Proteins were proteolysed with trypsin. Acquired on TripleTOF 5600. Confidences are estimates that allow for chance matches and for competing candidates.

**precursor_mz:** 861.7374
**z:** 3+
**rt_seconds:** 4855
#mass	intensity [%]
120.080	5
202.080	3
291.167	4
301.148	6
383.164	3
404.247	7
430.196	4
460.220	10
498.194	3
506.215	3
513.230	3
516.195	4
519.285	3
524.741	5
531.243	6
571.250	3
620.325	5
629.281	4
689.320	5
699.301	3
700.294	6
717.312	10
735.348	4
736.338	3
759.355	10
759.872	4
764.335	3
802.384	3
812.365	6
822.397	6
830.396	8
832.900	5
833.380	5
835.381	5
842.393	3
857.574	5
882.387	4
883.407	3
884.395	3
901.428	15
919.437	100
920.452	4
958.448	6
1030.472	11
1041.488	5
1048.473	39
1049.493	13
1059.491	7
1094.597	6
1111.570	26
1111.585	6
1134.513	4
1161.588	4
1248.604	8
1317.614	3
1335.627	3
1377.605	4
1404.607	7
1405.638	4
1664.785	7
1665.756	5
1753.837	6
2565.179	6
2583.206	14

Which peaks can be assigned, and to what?
291.17 = y3 +GSK; 404.25 = y4 +L; 519.29 = y5 +D; 620.33 = y6 +T; 735.35 = y7 +D; 822.40 = y8 +S; 919.44 = y9 +P; 460.22 = y9^2; 1048.47 = y10 +Q[Deamidated]; 524.74 = y10^2; 1248.60 = y12 +SI; 689.32 = y13^2 +E; 1753.84 = y17; 202.08 = b2 +SN; 301.15 = b3 +V; 430.20 = b4 +E; 531.24 = b5 +T; 717.31 = b7 +GE; 830.40 = b8 +I; 901.43 = b9 +A; 958.45 = b10 +G; 1059.49 = b11 +T; 1335.63 = b13 +FE; 1664.79 = b16 +SIQ[Deamidated]; 1030.47 = y10-H2O; 1665.76 = y16-NH3; 832.90 = y16-H2O^2; 833.38 = y16-NH3^2; 513.23 = b5-H2O; 699.30 = b7-H2O; 812.37 = b8-H2O; 883.41 = b9-H2O; 884.40 = b9-NH3; 1041.49 = b11-H2O; 1317.61 = b13-H2O; 1404.61 = b14-H2O; 1405.64 = b14-NH3; 2583.21 = p; 516.20 = int PSDTD; 629.28 = int PSDTDL; 120.08 = immonium F

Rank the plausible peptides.
SNVETGEIAGTFESIQ[Deamidated]PSDTDLGSK
P(correct): 0.99

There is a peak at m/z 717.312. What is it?
The signal at m/z 717.312 corresponds to b7, namely the first 7 residues (SNVETGE), charge 1+.

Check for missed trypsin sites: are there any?
None present.

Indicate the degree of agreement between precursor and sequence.
Theoretical m/z 861.7363; mass error +1.2 ppm.

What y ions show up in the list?
y3, y4, y5, y6, y7, y8, y9, y10, y12, y13 and y17.